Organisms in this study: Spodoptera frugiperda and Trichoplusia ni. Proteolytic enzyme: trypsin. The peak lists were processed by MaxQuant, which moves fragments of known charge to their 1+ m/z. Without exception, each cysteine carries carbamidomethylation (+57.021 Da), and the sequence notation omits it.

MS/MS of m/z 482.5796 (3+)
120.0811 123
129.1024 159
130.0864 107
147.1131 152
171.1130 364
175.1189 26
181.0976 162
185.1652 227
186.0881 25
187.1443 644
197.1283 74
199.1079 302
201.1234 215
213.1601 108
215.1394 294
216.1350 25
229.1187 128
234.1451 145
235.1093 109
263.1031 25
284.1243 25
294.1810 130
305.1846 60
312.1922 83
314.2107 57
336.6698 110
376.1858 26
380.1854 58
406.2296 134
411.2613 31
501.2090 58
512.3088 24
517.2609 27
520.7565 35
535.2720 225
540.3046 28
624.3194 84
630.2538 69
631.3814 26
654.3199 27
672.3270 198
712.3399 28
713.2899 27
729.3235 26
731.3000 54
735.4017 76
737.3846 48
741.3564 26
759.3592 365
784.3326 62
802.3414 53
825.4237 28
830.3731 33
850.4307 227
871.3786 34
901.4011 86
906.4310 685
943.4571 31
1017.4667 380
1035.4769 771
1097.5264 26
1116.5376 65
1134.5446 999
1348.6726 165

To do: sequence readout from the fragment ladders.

Neutral precursor mass: 1444.717 Da, from m/z 482.5796 at charge 3+.

Start at 19.018 (water plus a proton) and follow the y series from the C-terminus:
y1 147.1131: +128.0953 = K
y2 234.1451: +87.0320 = S
y3 305.1846: +71.0395 = A
y4 406.2296: +101.0450 = T
y5 535.2720: +129.0424 = E
y6 672.3270: +137.0550 = H
y7 759.3592: +87.0322 = S
y8 906.4310: +147.0718 = F
y9 1035.4769: +129.0459 = E
y10 1134.5446: +99.0677 = V
y12 1348.6726: +214.1280 = a gap, perhaps L/I + T
Step from the final y ion to the whole peptide (MH+): 97.05 = P

b ions read from the N-terminal end; the starting point is a proton (1.007):
b2 199.1079: +198.1006 = a gap, perhaps P + T
b3 312.1922: +113.0843 = L/I
b4 411.2613: +99.0691 = V
b5 540.3046: +129.0433 = E

Between the cleavages of b 199.1079 and y 1348.6726, by the precursor mass: 101.05 = T

The matching sequence is PTIVEFSHETASK, which has a calculated mass of 1444.720 Da. These steps cannot tell L from I.

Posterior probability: 99%
Peak identities: [(147.11, "y1"), (234.15, "y2"), (305.18, "y3"), (406.23, "y4"), (535.27, "y5"), (672.33, "y6"), (336.67, "y6²⁺"), (759.36, "y7"), (380.19, "y7²⁺"), (906.43, "y8"), (1035.48, "y9"), (1134.54, "y10"), (624.32, "y11²⁺"), (1348.67, "y12"), (199.11, "b2"), (312.19, "b3"), (411.26, "b4"), (540.30, "b5"), (520.76, "b9²⁺"), (129.10, "y1-H2O"), (130.09, "y1-NH3"), (216.14, "y2-H2O"), (517.26, "y5-H2O"), (654.32, "y6-H2O"), (741.36, "y7-H2O"), (1017.47, "y9-H2O"), (1116.54, "y10-H2O"), (181.10, "b2-H2O"), (294.18, "b3-H2O"), (171.11, "a2"), (512.31, "a5"), (185.17, "internal IV-CO"), (187.14, "internal TI-CO"), (197.13, "internal TI-H2O"), (201.12, "internal VE-CO"), (213.16, "internal IV"), (215.14, "internal TI"), (229.12, "internal VE"), (235.11, "internal FS"), (314.21, "internal TIV"), (376.19, "internal VEF"), (501.21, "internal EFSH"), (120.08, "imm F")]